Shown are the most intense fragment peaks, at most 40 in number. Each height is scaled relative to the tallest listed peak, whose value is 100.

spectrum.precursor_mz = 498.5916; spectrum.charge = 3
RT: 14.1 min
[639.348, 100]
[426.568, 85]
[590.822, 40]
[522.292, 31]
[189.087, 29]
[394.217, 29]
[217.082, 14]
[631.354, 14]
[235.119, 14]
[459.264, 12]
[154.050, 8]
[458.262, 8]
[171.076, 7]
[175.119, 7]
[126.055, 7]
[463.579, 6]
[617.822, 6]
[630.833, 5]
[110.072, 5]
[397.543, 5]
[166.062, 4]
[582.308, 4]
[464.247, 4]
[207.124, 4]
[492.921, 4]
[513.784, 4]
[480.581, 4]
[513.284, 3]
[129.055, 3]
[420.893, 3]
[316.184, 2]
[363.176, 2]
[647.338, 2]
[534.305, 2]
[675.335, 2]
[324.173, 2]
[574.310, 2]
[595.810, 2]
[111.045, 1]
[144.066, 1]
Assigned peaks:
y1 +R	175.119
y4 +PVY	534.305
y5 +P	631.354
y5^2	316.184
y7^2 +QR	458.262
y8^2 +Q	522.292
y9^2 +H	590.822
y9^3	394.217
y10^2 +P	639.348
y10^3	426.568
b2 +SE	217.082
y8-NH3^2	513.784
y9-NH3^2	582.308
y10-NH3^2	630.833
a2	189.087
prec-NH3^3	492.921
internal PH-CO	207.124
internal PH	235.119
internal PHQ	363.176
internal PHQQR	647.338
immonium H	110.072
Match: SEPHQQRPPVYR
Conf.: 0.99
Competing matches: none close
Modified residues: none | Theoretical neutral mass: 1492.7535 Da | Precursor mass error: -0.4 ppm | From protein: Testis-expressed protein 13A (TEX13A, Q9BXU3) | Observed mass: 1492.753 Da

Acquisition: Sample origin: Homo sapiens. The spectra were recorded with HCD fragmentation.